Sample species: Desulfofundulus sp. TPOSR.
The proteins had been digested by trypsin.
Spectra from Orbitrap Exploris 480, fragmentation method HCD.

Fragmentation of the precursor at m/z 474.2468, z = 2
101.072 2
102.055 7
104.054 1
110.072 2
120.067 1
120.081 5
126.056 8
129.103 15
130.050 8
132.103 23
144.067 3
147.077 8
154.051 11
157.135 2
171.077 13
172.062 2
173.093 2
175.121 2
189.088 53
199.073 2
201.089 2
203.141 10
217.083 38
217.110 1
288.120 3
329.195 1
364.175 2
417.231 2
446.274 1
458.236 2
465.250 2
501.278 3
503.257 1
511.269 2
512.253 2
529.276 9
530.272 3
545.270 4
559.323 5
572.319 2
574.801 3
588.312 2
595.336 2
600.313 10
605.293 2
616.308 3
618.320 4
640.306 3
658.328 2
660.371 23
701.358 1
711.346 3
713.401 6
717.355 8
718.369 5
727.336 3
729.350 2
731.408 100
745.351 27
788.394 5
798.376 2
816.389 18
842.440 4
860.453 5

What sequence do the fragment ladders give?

The precursor, m/z 474.2468 with charge state 2+, has neutral mass 946.479 Da.

y ions, from the C-terminus, starting at water plus a proton (19.018):
y1 132.103: +113.085 = L/I
y2 203.141: +71.038 = A
y 559.323: +356.182 = a gap, left open
y 660.371: +101.048 = T
y 731.408: +71.037 = A
y 860.453: +129.045 = E
Beyond the last y ion, up to the whole peptide (MH+): 87.03 = S

In the b series, reading runs from the N-terminus and begins at a proton (1.007):
b2 217.083: +216.076 = possibly C + L/I, or D + T, or E + S (order not shown)
b3 288.120: +71.037 = A
b5 545.270: +257.150 = possibly E + K, or R + T (order not shown)
b6 616.308: +71.038 = A
b7 745.351: +129.043 = E
b8 816.389: +71.038 = A
MH+ minus water minus the last b ion: 113.09 = L/I

Across the two ladders, b 545.270 to the complement of y 559.323: 156.10 = R

The sequence assigned to this spectrum is SEATRAEAL, and its computed mass is 946.472 Da. Note that the steps do not separate L from I.

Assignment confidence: 0.99
Peak labels:
* 102.055 = immonium E
* 132.103 = y1
* 173.093 = int AT
* 189.088 = a2
* 199.073 = b2-H2O
* 201.089 = int EA
* 203.141 = y2
* 217.083 = b2
* 288.120 = b3
* 329.195 = int ATR
* 364.175 = b7-H2O 2+
* 458.236 = int EATR
* 545.270 = b5
* 559.323 = y5
* 588.312 = a6
* 616.308 = b6
* 660.371 = y6
* 713.401 = y7-H2O
* 717.355 = a7
* 727.336 = b7-H2O
* 731.408 = y7
* 745.351 = b7
* 788.394 = a8
* 798.376 = b8-H2O
* 816.389 = b8
* 842.440 = y8-H2O
* 860.453 = y8